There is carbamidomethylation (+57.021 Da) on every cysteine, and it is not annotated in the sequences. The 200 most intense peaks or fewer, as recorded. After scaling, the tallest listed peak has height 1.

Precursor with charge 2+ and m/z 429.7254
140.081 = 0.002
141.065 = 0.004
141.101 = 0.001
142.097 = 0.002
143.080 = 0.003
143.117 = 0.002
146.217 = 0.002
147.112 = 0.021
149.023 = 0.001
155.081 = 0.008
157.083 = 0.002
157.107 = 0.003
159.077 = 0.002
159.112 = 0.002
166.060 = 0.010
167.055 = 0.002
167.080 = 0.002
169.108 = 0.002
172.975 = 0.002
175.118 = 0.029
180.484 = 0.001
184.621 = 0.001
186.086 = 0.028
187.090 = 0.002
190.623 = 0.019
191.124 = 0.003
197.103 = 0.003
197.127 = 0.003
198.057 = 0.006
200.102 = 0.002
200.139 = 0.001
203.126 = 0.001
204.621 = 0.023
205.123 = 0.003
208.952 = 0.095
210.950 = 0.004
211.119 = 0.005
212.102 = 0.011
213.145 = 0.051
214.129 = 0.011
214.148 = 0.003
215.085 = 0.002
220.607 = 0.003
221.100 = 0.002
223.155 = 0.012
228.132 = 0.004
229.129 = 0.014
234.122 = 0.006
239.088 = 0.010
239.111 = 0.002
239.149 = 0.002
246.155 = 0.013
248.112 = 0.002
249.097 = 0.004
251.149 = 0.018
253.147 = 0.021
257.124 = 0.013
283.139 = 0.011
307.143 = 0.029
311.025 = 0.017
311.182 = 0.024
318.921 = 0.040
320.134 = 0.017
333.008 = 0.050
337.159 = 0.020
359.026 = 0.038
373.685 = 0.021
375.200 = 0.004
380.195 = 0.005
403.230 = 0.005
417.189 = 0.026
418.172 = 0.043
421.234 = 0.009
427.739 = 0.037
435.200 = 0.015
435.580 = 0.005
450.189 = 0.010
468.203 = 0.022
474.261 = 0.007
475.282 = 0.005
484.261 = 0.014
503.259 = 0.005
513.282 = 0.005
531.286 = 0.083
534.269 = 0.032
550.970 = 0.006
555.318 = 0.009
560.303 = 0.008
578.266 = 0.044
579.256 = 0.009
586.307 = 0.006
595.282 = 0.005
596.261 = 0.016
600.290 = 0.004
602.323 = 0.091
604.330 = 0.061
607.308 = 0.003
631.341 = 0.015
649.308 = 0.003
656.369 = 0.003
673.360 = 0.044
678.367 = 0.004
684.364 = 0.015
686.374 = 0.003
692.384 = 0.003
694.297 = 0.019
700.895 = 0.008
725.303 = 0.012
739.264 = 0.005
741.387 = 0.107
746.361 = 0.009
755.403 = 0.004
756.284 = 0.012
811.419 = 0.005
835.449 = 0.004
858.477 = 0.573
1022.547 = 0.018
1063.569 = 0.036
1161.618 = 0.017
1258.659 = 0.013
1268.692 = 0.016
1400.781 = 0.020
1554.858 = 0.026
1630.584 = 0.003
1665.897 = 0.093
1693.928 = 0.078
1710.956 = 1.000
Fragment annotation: 175.118 is y1 +R; 246.155 is y2 +A; 375.200 is y3 +E; 474.261 is y4 +V; 531.286 is y5 +G; 602.323 is y6 +A; 673.360 is y7 +A; 186.086 is b3 +GGA; 257.124 is b4 +A; 157.107 is y1-H2O; 229.129 is y2-NH3; 239.111 is b4-H2O; 595.282 is b8-H2O; 187.090 is b3 isotope
Candidate: GGAAAGVEAR
Confidence: 0.90
Runners-up: -
Mods: none
Elemental formula: C34H59N13O13
Precursor error: +0.8 ppm
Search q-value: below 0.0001
Protein: Mitochondrial carrier homolog 1 (MTCH1, Q9NZJ7)
Observed mass: 857.436 Da

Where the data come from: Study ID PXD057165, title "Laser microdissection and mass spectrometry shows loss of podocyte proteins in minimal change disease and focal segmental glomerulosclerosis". Biological source: Homo sapiens. Recorded for this sample: material: kidney glomeruli (laser-microdissected, FFPE biopsy); clinical group: membranous nephropathy. Digestion protease: trypsin. The data come from Q Exactive.